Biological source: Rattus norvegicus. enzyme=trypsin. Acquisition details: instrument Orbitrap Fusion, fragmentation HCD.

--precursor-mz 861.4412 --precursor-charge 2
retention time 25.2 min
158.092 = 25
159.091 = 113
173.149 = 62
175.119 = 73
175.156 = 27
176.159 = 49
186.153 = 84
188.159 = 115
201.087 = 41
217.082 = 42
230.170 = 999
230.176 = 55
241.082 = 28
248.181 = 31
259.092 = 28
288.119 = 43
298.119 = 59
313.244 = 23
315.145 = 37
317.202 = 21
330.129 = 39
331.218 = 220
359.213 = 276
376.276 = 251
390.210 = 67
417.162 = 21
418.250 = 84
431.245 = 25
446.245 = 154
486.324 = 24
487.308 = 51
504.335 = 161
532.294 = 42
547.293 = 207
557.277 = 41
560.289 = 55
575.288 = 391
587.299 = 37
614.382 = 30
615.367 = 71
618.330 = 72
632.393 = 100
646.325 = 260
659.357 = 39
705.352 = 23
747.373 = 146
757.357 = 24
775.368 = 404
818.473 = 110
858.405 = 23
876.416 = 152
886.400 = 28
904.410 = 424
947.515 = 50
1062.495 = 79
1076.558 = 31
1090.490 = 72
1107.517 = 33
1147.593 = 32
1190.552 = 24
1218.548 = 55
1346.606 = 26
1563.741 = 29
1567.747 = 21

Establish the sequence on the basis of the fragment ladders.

At charge 2+, a precursor m/z of 861.4412 gives a neutral mass of 1720.868 Da.

y fragments, read from the C-terminus, starting with one water and one proton (19.018):
y1 376.276: +357.258 = K(+229.16)
y2 504.335: +128.059 = Q
y3 632.393: +128.058 = Q
y4 818.473: +186.080 = W
y5 947.515: +129.042 = E
y6 1076.558: +129.043 = E
y7 1147.593: +71.035 = A
How far from the last y ion to MH+? 574.28 = a stretch that the mass alone does not identify

With a proton (1.007) as the starting point, the b ladder from the N-terminus reads:
b1 359.213: +358.206 = E with the terminal +229.16
b2 446.245: +87.032 = S
b3 575.288: +129.043 = E
b4 646.325: +71.037 = A
b5 775.368: +129.043 = E
b6 904.410: +129.042 = E
b7 1090.490: +186.080 = W
b8 1218.548: +128.058 = Q
b9 1346.606: +128.058 = Q
From the final b ion to the whole peptide (MH+ minus water): 357.26 = K(+229.16)

The peptide comes out as [TMT6plex]-ESEAEEWQQK[TMT6plex], calculated mass 1720.867 Da.

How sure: 0.99
Peak labels: 230.170: cleaved tag; 904.410: b6; 775.368: b5; 575.288: b3; 359.213: b1; 646.325: b4; 376.276: y1; 331.218: a1; 547.293: a3; 504.335: y2; 446.245: b2; 876.416: a6; 747.373: a5; 159.091: imm. W; 818.473: y4; 632.393: y3; 418.250: a2; 1062.495: a7; 1090.490: b7; 618.330: a4; 615.367: y3-NH3; 1218.548: b8; 487.308: y2-NH3; 947.515: y5; 288.119: internal-SEA; 217.082: internal-SE; 557.277: b3-H2O; 201.087: internal-EA; 330.129: internal-EAE; 315.145: internal-WQ; 1147.593: y7; 1076.558: y6; 614.382: y3-H2O; 886.400: b6-H2O; 241.082: internal-EE-H2O; 259.092: internal-EE; 1346.606: b9; 757.357: b5-H2O; 486.324: y2-H2O; 1190.552: a8; 417.162: internal-SEAE
Further peaks fit a co-eluting peptide: [TMT6plex]-SNEVTQEISDNTR/2 at m/z 861.43, with 175.119: y1; 390.210: y3; 431.245: b2; 560.289: b3; 659.357: b4; 705.352: y6